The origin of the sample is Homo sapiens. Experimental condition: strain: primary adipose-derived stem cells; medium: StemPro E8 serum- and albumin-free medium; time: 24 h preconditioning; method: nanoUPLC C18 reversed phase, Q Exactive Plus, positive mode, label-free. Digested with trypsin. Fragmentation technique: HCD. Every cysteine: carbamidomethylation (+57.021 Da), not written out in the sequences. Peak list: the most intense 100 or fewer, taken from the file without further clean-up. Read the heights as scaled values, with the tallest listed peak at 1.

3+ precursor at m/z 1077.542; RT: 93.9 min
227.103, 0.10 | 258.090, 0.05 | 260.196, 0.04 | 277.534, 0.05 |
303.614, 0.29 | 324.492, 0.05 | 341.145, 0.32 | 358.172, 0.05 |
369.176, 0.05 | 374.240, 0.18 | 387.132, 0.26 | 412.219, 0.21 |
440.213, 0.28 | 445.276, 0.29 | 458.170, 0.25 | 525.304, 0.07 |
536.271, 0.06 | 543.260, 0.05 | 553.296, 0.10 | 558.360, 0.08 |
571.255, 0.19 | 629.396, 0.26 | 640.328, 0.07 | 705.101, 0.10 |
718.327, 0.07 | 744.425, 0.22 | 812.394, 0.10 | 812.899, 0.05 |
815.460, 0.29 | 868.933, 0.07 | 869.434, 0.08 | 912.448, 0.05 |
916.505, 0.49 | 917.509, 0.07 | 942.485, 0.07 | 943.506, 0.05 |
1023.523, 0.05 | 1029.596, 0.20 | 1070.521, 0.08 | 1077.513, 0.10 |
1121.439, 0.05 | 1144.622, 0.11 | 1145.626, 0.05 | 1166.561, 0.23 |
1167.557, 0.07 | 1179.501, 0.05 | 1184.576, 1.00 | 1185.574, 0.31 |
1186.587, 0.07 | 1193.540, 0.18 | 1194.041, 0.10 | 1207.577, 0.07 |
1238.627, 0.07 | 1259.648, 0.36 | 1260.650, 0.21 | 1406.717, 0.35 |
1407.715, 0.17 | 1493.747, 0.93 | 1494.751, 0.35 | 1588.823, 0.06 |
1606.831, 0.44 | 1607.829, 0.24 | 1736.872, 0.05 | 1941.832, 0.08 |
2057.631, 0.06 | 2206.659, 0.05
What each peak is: y(2) +LK (260.196); y(3) +N (374.240); y(4) +A (445.276); y(5) +L (558.360); y(6) +A (629.396); y(7) +D (744.425); y(8) +A (815.460); y(9) +T (916.505); y(10) +L (1029.596); y(11) +D (1144.622); y(12) +D (1259.648); y(13) +F (1406.717); y(14) +S (1493.747); y(15) +L (1606.831); y(19)++ (1023.523); b(10)++ (543.260); b(11) +V (1184.576); b(15)++ (812.394); b(16) +L (1736.872); b(16)++ (868.933); b(17)++ +S (912.448); y(15)-H2O (1588.823); b(11)-H2O (1166.561); int(EP) (227.103); int(PEN) (341.145); int(PVGD) (369.176); int(VPEN) (440.213); int(PENVL) (553.296); int(PENVLS) (640.328); b(15)++ 13C (812.899); b(16)++ 13C (869.434); y(9) 13C (917.509); y(11) 13C (1145.626); b(11)-H2O 13C (1167.557); b(11) 13C (1185.574); b(11) 13C2 (1186.587); y(12) 13C (1260.650); y(13) 13C (1407.715); y(14) 13C (1494.751); y(15) 13C (1607.829)
Match: KKEPVGDDESVPENVLSFDDLTADALANLK as its M+1 isotope
Estimated confidence: 90%
Modified residues: none
Chemical formula: C140H225N35O52
Intensity explained: 76%
Bonds covered: 16 of 29
Protein match: Serine--tRNA ligase, cytoplasmic (SARS1, P49591)
Residues: 70-99
Stretches of unproven order: K1-S10, P12-V15, L29-K30